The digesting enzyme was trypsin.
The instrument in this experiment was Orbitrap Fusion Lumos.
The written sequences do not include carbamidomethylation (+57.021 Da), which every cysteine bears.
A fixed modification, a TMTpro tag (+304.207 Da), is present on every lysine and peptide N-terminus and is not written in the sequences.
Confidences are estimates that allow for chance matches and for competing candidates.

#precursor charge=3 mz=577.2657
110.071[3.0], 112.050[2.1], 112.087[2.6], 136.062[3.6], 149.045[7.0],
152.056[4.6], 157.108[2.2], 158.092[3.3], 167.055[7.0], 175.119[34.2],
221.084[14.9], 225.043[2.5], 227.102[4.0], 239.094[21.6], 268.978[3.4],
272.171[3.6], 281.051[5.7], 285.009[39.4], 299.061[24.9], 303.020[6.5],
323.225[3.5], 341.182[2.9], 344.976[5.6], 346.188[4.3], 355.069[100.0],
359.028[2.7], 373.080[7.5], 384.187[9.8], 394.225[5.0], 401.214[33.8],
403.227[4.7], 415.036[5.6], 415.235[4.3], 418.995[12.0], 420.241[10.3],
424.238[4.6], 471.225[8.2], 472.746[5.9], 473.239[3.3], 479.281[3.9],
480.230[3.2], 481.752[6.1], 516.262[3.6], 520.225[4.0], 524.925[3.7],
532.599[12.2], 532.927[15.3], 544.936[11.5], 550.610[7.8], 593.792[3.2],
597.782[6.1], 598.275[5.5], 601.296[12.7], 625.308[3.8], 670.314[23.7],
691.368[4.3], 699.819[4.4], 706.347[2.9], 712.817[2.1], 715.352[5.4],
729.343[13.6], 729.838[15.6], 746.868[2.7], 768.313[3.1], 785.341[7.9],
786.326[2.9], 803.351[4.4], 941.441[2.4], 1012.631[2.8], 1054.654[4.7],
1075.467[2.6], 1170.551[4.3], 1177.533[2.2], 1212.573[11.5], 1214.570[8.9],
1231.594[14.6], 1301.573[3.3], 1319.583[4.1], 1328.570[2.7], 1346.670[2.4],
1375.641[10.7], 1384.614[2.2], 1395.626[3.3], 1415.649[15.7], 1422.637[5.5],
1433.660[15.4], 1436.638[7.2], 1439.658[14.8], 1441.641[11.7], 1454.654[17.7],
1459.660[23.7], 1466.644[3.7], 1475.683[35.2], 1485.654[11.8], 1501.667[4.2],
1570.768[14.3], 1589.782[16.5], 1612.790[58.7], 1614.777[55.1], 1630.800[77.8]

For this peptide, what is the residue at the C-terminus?
The residue is arginine (R).

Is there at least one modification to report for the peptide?
Yes, it carries phosphorylation on S6.

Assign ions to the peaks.
112.087 = Imm-R-NH3; 157.108 = y1-H2O; 158.092 = y1-NH3; 175.119 = y1; 346.188 = b3^2; 384.187 = y3-NH3; 401.214 = y3; 415.235 = b4-H2O^2; 420.241 = b1; 424.238 = b4^2; 471.225 = y8-H3PO4^2; 472.746 = b5-H2O^2; 473.239 = b5-NH3^2; 481.752 = b5^2; 516.262 = b6-H3PO4^2; 601.296 = y5; 670.314 = y6-H3PO4; 691.368 = b3; 729.343 = b10-H3PO4^2; 729.838 = b10-H3PO4^2 isotope; 785.341 = y7-H3PO4; 941.441 = y8-H3PO4; 1212.573 = y10-H3PO4; 1231.594 = b8-H3PO4

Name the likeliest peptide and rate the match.
DRDRDS[Phospho]AEPER (almost certain)